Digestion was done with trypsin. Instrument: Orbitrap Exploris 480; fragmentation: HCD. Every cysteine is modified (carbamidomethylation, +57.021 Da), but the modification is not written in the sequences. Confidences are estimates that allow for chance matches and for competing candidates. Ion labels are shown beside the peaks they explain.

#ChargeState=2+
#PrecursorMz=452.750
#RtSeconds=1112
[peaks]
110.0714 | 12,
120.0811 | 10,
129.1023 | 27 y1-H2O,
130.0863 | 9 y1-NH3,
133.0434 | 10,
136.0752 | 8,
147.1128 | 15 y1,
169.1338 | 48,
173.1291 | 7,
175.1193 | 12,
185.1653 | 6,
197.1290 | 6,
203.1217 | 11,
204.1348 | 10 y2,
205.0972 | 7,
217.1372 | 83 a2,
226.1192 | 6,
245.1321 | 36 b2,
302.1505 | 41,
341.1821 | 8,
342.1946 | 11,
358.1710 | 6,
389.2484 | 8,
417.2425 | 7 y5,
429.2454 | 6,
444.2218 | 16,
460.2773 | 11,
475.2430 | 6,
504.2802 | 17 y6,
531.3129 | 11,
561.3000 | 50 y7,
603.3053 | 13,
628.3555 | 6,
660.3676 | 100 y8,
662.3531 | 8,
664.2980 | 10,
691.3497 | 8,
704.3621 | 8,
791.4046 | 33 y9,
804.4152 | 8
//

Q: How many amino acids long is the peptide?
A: Residues: 10.

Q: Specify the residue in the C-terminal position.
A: K, that is, lysine.

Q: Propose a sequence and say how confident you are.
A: IMVGSGGVGK
Estimated probability: 0.99

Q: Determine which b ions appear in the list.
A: b2.

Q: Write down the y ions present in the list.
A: y1, y2, y5, y6, y7, y8 and y9.

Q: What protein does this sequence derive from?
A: Ras-related protein Ral-A (Rala, P63321), residues 18 to 27 (shared; other genes: 1).